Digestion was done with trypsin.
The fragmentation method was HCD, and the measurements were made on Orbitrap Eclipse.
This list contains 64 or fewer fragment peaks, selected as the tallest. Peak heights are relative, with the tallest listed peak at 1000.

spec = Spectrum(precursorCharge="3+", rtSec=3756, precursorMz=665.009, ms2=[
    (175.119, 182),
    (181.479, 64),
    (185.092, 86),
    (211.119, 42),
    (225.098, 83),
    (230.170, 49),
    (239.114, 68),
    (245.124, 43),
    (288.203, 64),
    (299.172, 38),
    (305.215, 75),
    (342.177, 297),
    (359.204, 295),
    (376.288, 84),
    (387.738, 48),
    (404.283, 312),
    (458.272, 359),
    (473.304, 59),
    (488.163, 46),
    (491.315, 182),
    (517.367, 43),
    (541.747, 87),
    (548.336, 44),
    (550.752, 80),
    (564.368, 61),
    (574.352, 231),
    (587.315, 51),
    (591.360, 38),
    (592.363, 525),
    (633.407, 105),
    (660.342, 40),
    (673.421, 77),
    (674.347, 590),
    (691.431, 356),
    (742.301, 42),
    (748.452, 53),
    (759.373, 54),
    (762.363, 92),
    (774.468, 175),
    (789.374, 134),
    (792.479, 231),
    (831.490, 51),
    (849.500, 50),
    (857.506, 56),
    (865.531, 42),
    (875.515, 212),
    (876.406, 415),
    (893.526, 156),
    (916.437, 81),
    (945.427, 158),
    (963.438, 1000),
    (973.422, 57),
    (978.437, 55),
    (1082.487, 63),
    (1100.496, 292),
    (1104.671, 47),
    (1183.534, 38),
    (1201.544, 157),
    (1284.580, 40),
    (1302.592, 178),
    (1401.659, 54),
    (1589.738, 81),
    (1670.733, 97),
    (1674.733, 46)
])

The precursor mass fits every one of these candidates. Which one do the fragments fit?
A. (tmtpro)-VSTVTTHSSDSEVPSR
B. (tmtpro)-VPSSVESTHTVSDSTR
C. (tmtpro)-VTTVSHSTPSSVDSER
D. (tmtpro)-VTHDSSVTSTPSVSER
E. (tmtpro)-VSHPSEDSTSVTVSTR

(tmtpro)-VSTVTTHSSDSEVPSR, choice A.

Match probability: 99%
Ion assignments: 963.438 y9+ | 674.347 y6+ | 592.363 b3+ | 876.406 y8+ | 458.272 y4+ | 691.431 b4+ | 404.283 b1+ | 342.177 y3-NH3+ | 359.204 y3+ | 1100.496 y10+ | 574.352 b3-H2O+ | 792.479 b5+ | 875.515 b6-H2O+ | 491.315 b2+ | 175.119 y1+ | 1302.592 y12+ | 774.468 b5-H2O+ | 945.427 y9-H2O+ | 1201.544 y11+ | 893.526 b6+ | 789.374 y7+ | 541.747 y10-H2O++ | 185.092 internal-PS | 376.288 a1+ | 225.098 internal-HS | 1589.738 y15+ | 550.752 y10++ | 673.421 b4-H2O+ | 305.215 cleaved tag | 239.114 internal-TH | 1082.487 y10-H2O+ | 564.368 a3+ | 473.304 b2-H2O+ | 1401.659 y13+ | 759.373 b12-H2O++ | 587.315 y5+ | 245.124 y2-NH3+ | 865.531 a6+ | 211.119 internal-TH-CO | 1284.580 y12-H2O+ | 660.342 b10++ | 1183.534 y11-H2O+